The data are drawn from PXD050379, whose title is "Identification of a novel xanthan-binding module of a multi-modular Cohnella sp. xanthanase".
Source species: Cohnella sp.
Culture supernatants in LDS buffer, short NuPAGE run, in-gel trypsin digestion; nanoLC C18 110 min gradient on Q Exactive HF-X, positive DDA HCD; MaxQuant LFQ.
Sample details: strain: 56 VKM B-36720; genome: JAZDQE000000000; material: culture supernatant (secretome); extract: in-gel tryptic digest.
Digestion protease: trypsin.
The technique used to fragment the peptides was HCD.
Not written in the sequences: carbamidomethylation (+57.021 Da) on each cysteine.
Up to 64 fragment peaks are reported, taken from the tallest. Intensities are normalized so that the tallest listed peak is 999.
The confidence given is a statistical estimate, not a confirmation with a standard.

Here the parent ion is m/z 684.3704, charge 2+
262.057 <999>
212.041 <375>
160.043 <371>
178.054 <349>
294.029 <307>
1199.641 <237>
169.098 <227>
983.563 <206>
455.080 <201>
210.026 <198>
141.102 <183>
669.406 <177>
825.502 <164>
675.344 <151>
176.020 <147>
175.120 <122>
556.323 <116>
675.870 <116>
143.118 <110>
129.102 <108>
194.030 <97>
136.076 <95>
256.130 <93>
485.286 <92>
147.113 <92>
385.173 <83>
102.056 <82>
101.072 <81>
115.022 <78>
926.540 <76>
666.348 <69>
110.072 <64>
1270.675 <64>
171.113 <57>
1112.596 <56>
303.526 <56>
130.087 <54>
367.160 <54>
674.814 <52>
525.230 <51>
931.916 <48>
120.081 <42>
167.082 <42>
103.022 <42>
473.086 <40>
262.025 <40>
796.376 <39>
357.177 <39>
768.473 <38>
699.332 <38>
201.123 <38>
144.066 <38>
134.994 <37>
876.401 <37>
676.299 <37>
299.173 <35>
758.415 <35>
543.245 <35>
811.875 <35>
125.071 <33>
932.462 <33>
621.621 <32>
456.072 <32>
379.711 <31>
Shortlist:
  PASEGTGVIAGGPVR (99%)
Mods: none | Chemical formula: C58H98N18O20 | Error: +4.2 ppm
Fragment assignments: {"1199.641": "y13", "169.098": "b2", "983.563": "y11", "141.102": "a2", "669.406": "y7", "825.502": "y9", "175.120": "y1", "556.323": "y6", "256.130": "b3", "485.286": "y5", "385.173": "b4", "102.056": "Imm-E", "926.540": "y10", "1270.675": "y14", "1112.596": "y12", "367.160": "b4-H2O", "525.230": "b6-H2O", "357.177": "a4", "768.473": "y8", "699.332": "b8", "299.173": "int IAGG", "543.245": "b6"}